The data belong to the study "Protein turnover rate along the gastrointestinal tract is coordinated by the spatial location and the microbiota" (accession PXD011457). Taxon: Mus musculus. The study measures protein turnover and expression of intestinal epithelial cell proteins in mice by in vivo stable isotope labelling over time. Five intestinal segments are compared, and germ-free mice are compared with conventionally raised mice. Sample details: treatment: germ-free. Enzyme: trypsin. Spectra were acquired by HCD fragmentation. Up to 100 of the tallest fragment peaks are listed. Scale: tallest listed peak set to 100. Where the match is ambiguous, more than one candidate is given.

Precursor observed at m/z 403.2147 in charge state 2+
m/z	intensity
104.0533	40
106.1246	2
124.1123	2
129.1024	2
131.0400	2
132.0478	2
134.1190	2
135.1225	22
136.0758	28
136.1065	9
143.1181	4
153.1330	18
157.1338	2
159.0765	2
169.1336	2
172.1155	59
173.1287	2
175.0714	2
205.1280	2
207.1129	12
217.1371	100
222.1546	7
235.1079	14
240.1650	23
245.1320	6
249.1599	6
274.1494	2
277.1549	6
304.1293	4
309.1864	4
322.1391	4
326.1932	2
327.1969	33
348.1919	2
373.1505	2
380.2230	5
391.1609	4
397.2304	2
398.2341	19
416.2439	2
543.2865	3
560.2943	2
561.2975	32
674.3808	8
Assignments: [(153.1330, "y1"), (240.1650, "y2"), (327.1969, "y3"), (398.2341, "y4"), (561.2975, "y5"), (674.3808, "y6"), (245.1320, "b2"), (135.1225, "y1-H2O"), (136.1065, "y1-NH3"), (222.1546, "y2-H2O"), (309.1864, "y3-H2O"), (380.2230, "y4-H2O"), (543.2865, "y5-H2O"), (217.1371, "a2"), (159.0765, "internal AS"), (175.0714, "internal SS"), (207.1129, "internal YA-CO"), (235.1079, "internal YA"), (249.1599, "internal IY-CO"), (277.1549, "internal IY"), (304.1293, "internal YAS-H2O"), (322.1391, "internal YAS"), (348.1919, "internal IYA"), (104.0533, "imm M"), (136.0758, "imm Y")]
Interpretation: MIYASSK(+6.02)
Conf.: 99%
Modified residues: a heavy SILAC label on K7 | Formula: C29[13C]6H58N8O11S | Monoisotopic mass: 804.4147 Da | Precursor error: +0.2 ppm | Bond coverage: 6 of 6 | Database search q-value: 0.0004 | Order not shown by the fragments: none